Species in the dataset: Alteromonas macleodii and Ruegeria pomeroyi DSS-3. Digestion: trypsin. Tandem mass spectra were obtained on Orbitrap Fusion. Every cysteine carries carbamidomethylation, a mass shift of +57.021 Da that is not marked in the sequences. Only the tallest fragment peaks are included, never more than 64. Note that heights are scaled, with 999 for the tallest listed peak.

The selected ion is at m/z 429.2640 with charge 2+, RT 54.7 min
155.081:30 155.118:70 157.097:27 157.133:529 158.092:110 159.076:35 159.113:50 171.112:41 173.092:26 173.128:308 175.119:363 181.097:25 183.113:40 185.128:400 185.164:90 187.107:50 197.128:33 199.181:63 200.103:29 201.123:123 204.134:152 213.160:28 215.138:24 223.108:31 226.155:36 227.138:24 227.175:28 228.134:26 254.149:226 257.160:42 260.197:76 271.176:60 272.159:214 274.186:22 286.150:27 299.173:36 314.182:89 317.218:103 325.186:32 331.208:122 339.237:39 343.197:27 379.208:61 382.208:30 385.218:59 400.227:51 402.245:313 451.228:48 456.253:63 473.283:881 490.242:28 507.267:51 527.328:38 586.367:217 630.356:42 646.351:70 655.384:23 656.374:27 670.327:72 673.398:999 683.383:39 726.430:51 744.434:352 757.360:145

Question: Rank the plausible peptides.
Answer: LASIAAGVR
How sure: 99%

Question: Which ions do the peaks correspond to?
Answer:
157.097  internal GV
157.133  a2
158.092  y1-NH3
159.076  internal AS
173.128  internal SI-CO
175.119  y1
183.113  internal SI-H2O
185.128  b2
200.103  internal AAG
201.123  internal SI
228.134  internal AGV
254.149  b3-H2O
257.160  y2-NH3
272.159  b3
274.186  y2
299.173  internal AAGV
314.182  y3-NH3
331.208  y3
343.197  internal ASIA
385.218  y4-NH3
402.245  y4
456.253  y5-NH3
473.283  y5
586.367  y6
655.384  y7-H2O
656.374  y7-NH3
673.398  y7
726.430  y8-H2O
744.434  y8

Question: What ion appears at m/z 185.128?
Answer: m/z 185.128 = b2; the first 2 residues (LA), charge 1+.